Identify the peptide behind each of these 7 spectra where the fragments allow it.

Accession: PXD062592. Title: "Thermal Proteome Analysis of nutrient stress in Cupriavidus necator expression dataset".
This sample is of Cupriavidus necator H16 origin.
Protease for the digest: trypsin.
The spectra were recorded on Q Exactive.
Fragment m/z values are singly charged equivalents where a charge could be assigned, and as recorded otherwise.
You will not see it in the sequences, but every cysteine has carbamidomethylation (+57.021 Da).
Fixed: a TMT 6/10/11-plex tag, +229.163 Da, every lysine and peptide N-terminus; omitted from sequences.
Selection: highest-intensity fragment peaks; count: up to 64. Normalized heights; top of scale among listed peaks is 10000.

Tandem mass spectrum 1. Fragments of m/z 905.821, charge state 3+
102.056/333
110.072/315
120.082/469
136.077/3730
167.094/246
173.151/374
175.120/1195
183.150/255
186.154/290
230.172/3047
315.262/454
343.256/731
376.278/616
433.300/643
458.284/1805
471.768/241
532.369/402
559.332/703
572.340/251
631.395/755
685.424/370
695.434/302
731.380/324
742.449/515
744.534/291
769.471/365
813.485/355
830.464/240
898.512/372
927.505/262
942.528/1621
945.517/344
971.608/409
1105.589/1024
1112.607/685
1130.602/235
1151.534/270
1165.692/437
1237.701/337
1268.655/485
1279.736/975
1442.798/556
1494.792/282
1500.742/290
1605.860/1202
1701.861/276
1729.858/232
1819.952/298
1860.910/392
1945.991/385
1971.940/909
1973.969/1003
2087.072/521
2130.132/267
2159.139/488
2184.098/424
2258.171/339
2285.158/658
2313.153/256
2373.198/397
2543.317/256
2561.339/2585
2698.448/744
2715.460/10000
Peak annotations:
| m/z | ion |
|---|---|
| 376.278 | y1 |
| 433.300 | y2 |
| 532.369 | y3 |
| 1237.701 | y10 |
| 1494.792 | y13 |
| 2258.171 | y20 |
| 2373.198 | y21 |
| 343.256 | b1 |
| 458.284 | b2 |
| 731.380 | b5 |
| 945.517 | b7 |
| 1971.940 | b17 |
| 2184.098 | b19 |
| 927.505 | b7-H2O |
| 315.262 | a1 |
| 559.332 | a3 |
| 2715.460 | p |
| 102.056 | imm E |
| 136.077 | imm Y |
| 230.172 | intact tag |
Rank 1: LDESGITYIGAEVEAGDVLVGK plus a sodium ion in place of a proton (+21.982 Da), site not determined (0.40); something unlisted (0.60)

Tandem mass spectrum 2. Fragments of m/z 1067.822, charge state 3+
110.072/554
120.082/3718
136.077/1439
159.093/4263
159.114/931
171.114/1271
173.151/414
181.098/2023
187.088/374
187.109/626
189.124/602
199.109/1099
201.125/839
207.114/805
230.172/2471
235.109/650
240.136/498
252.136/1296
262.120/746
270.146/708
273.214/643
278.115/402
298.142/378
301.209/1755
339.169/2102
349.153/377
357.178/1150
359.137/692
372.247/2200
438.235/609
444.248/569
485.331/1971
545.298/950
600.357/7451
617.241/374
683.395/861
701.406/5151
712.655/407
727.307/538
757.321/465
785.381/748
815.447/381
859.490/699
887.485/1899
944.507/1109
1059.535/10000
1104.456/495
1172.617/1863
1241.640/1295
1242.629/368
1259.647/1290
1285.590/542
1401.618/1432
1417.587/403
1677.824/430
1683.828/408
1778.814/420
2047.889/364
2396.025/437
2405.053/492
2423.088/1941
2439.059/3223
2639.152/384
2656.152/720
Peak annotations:
| m/z | ion |
|---|---|
| 189.124 | y2 |
| 545.298 | y6 |
| 1104.456 | y11 |
| 1417.587 | y14 |
| 301.209 | b1 |
| 372.247 | b2 |
| 485.331 | b3 |
| 600.357 | b4 |
| 701.406 | b5 |
| 887.485 | b6 |
| 944.507 | b7 |
| 1059.535 | b8 |
| 1172.617 | b9 |
| 1259.647 | b10 |
| 1683.828 | b13 |
| 2439.059 | b20 |
| 171.114 | y2-H2O |
| 683.395 | b5-H2O |
| 1241.640 | b10-H2O |
| 2639.152 | b22-H2O |
| 273.214 | a1 |
| 859.490 | a6 |
| 159.114 | internal SV-CO |
| 181.098 | internal TP-H2O |
| 187.109 | internal SV |
| 199.109 | internal TP |
| 201.125 | internal IS |
| 207.114 | internal SF-CO |
| 235.109 | internal SF |
| 252.136 | internal APT-H2O |
| 262.120 | internal FN |
| 270.146 | internal APT |
| 278.115 | internal NY |
| 349.153 | internal SFN |
| 357.178 | internal PTAS |
| 359.137 | internal WGD |
| 120.082 | imm F |
| 136.077 | imm Y |
| 159.093 | imm W |
| 230.172 | intact tag |
Rank 1: AALDTWGDISFNYTPTDTSDFAPTASVA with a potassium ion in place of a proton (+37.956 Da); the site is not settled (0.90)

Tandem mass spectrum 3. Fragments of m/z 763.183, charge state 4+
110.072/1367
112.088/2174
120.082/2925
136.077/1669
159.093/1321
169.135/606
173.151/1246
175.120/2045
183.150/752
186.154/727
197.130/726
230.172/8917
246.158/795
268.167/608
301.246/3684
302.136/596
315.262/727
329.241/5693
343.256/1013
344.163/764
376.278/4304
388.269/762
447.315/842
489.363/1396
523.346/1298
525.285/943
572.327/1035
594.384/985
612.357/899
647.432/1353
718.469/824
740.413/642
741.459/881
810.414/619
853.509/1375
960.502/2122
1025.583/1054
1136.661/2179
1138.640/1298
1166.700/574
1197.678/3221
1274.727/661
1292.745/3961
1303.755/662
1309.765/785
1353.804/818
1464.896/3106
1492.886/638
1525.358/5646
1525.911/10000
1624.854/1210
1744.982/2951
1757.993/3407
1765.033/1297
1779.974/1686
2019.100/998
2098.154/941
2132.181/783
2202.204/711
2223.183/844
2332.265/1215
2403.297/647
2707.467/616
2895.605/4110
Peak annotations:
| m/z | ion |
|---|---|
| 376.278 | y1 |
| 489.363 | y2 |
| 647.432 | y4 |
| 718.469 | y5 |
| 1765.033 | y13 |
| 2098.154 | y16 |
| 2707.467 | y23 |
| 343.256 | b1 |
| 612.357 | b4 |
| 740.413 | b6 |
| 853.509 | b7 |
| 1779.974 | b13 |
| 2019.100 | b16 |
| 2132.181 | b17 |
| 2332.265 | b19 |
| 2403.297 | b20 |
| 315.262 | a1 |
| 1525.358 | p 2+ |
| 120.082 | imm F |
| 230.172 | intact tag |
Rank 1: LGPDGALVAFDKDPAAIAEAGTIK + a sodium ion in place of a proton (+21.982 Da) (site open) (0.90)

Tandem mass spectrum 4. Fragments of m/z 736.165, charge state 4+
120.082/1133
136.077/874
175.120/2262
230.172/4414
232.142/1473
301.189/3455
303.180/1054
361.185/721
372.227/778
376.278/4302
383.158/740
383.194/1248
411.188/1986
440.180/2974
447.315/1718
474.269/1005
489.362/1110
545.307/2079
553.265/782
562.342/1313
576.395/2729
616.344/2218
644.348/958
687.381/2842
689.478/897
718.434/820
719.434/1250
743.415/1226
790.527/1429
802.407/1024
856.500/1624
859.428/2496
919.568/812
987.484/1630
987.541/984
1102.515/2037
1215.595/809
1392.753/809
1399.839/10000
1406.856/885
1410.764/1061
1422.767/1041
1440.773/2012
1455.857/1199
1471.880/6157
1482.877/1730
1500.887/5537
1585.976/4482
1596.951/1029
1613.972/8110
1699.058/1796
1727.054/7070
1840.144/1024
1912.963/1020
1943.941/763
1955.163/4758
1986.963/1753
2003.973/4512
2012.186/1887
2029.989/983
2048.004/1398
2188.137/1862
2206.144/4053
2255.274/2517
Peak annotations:
| m/z | ion |
|---|---|
| 175.120 | y1 |
| 232.142 | y2 |
| 361.185 | y3 |
| 474.269 | y4 |
| 545.307 | y5 |
| 616.344 | y6 |
| 687.381 | y7 |
| 802.407 | y8 |
| 859.428 | y9 |
| 987.484 | y11 |
| 1102.515 | y12 |
| 1215.595 | y13 |
| 1399.839 | b8 |
| 1500.887 | b9 |
| 1613.972 | b10 |
| 1727.054 | b11 |
| 1840.144 | b12 |
| 1955.163 | b13 |
| 2012.186 | b14 |
| 2255.274 | b17 |
| 1482.877 | b9-H2O |
| 1596.951 | b10-NH3 |
| 1585.976 | a10 |
| 1699.058 | a11 |
| 230.172 | intact tag |
Rank 1: RIEIGKEN[+0.9840]TIIIDGAGDAAAIEGR (0.90)

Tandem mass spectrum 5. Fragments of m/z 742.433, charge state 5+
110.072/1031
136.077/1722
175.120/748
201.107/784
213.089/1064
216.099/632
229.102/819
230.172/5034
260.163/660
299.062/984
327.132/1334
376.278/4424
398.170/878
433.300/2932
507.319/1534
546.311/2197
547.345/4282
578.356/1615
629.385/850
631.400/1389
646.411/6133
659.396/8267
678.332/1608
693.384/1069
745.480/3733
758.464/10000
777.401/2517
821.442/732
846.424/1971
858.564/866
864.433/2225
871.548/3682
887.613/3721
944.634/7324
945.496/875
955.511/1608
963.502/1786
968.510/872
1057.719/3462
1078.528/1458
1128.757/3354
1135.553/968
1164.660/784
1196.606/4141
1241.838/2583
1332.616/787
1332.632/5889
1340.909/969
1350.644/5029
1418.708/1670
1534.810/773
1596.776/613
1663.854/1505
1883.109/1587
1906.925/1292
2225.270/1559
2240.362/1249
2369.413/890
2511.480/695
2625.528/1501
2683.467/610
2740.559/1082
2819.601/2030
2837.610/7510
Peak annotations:
| m/z | ion |
|---|---|
| 376.278 | y1 |
| 887.613 | y4 |
| 944.634 | y5 |
| 1057.719 | y6 |
| 1128.757 | y7 |
| 1241.838 | y8 |
| 1340.909 | y9 |
| 1883.109 | y14 |
| 2240.362 | y15 |
| 2369.413 | y16 |
| 2511.480 | y18 |
| 2625.528 | y19 |
| 2740.559 | y20 |
| 2837.610 | y21 |
| 546.311 | b4 |
| 659.396 | b5 |
| 758.464 | b6 |
| 871.548 | b7 |
| 2819.601 | y21-H2O |
| 631.400 | a5 |
| 213.089 | internal PD |
| 216.099 | internal ASG |
| 327.132 | internal PDN |
| 398.170 | internal PDNA |
| 629.385 | internal AAEK |
| 230.172 | intact tag |
Rank 1: TASGIVIPDNAAEKP[+15.9949]DQGEVLAIGPGKK (0.65); something unlisted (0.35)

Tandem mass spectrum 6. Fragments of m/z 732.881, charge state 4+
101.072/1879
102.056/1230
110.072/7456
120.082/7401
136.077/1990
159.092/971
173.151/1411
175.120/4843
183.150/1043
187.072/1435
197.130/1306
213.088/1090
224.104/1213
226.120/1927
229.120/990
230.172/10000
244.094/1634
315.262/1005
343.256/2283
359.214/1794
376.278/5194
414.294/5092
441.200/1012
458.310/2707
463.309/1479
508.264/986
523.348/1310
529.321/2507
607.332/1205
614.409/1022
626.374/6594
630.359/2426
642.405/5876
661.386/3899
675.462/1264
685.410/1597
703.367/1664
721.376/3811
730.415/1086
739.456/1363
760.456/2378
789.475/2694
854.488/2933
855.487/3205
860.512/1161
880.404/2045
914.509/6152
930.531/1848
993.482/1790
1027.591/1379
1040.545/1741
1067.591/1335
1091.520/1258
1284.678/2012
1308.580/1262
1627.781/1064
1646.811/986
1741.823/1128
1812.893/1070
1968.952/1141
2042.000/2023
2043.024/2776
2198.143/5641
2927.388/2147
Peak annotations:
| m/z | ion |
|---|---|
| 376.278 | y1 |
| 661.386 | y4 |
| 760.456 | y5 |
| 359.214 | b1 |
| 529.321 | b3 |
| 642.405 | b4 |
| 789.475 | b5 |
| 860.512 | b6 |
| 1627.781 | b13 |
| 1741.823 | b14 |
| 1968.952 | b16 |
| 614.409 | a4 |
| 101.072 | imm Q |
| 102.056 | imm E |
| 120.082 | imm F |
| 230.172 | intact tag |
Rank 1: EIGLFATSLDTPDNVQTVVGNNK, carrying a calcium ion in place of two protons (+37.947 Da) at an undetermined site (0.90)

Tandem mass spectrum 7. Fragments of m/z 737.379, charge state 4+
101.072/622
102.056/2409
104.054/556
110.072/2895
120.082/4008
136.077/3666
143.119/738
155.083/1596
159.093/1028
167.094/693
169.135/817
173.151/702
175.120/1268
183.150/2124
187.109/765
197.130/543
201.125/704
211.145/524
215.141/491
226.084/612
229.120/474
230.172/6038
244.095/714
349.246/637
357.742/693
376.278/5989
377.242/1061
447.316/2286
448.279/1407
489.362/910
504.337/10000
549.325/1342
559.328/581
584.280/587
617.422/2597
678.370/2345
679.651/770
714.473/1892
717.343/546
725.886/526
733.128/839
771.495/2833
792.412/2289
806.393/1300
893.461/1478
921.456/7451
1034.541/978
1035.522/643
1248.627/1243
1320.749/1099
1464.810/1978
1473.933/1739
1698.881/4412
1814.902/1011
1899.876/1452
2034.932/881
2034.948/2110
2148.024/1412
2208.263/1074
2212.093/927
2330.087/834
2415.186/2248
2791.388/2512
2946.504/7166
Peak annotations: none
Rank 1: unknown